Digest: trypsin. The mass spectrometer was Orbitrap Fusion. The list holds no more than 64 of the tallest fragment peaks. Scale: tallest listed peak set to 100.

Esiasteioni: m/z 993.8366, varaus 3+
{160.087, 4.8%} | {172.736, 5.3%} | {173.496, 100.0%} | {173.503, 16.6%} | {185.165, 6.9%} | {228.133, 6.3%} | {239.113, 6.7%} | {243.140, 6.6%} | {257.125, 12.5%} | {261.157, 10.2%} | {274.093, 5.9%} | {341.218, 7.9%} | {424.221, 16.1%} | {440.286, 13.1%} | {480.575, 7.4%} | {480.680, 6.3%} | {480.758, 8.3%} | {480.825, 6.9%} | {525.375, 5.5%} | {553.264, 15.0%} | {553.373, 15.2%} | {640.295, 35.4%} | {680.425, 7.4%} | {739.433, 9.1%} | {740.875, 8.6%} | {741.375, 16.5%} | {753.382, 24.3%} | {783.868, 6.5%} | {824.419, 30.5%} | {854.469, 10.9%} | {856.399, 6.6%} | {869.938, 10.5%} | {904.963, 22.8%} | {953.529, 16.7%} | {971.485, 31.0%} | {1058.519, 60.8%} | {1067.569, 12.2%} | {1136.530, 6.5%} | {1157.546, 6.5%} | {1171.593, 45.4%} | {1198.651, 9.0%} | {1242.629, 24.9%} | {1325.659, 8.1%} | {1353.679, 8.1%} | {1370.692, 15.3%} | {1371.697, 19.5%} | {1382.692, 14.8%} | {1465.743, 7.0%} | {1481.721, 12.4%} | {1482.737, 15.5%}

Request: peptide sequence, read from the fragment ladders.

Precursor m/z 993.8366, charge 3+, neutral mass 2978.488 Da.

y ions, from the C-terminus, starting at water plus a proton (19.018):
y2 261.157: +242.139 = a gap (could be E + L/I, or K + N, in either order)
y3 424.221: +163.064 = Y
y4 553.264: +129.043 = E
y5 640.295: +87.031 = S
y6 753.382: +113.087 = L/I
y7 824.419: +71.037 = A
y8 971.485: +147.066 = F
y9 1058.519: +87.034 = S
y10 1171.593: +113.074 = L/I
y11 1242.629: +71.036 = A
y12 1370.692: +128.063 = Q
End of the y ladder to MH+: 1608.80 = an unresolved gap

b ladder as read from the N-terminus, with a proton (1.007) as the base:
b? 440.286: +439.279 = an unresolved gap
b? 553.373: +113.087 = L/I
b? 739.433: +186.060 = a gap (could be W, or A + D, or E + G, in either order)
b? 854.469: +115.036 = D
b? 953.529: +99.060 = V
b? 1067.569: +114.040 = N
b? 1325.659: +258.090 = a gap consistent with E + E
b? 1382.692: +57.033 = G

Across the two ladders, b 1382.692 to the complement of y 1370.692: 227.12 = a gap (could be A + R, or L/I + N, or Q + V, in either order)

From these steps alone: {439.279}L{186.060}DVN{258.090}G{227.12}QALSFALSEY{242.139}. L = Leu or Ile.

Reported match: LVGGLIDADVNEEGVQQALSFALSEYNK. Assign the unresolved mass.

- LVGGL: calculated 439.279, observed 439.279
- DA: calculated 186.064, observed 186.060
- EE: calculated 258.085, observed 258.090
- VQ: calculated 227.127, observed 227.12
- NK: calculated 242.138, observed 242.139
The peptide's calculated mass is 2978.487 Da.

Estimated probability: 0.99
Explained peaks: 1058.519: y(9), 1171.593: y(10), 640.295: y(5), 971.485: y(8), 824.419: y(7), 1242.629: y(11), 753.382: y(6), 1371.697: y(12) isotope, 953.529: b(10), 741.375: y(13)-NH3^2, 424.221: y(3), 1482.737: b(15) isotope, 1370.692: y(12), 553.373: b(6), 553.264: y(4), 1382.692: b(14), 440.286: b(5), 257.125: internal-QQ, 1481.721: b(15), 1067.569: b(11), 854.469: b(9), 261.157: y(2), 739.433: b(8), 740.875: y(13)-H2O^2, 1353.679: y(12)-NH3, 1325.659: b(13), 341.218: internal-GGLI, 185.165: a(2), 228.133: internal-VQ, 525.375: a(6)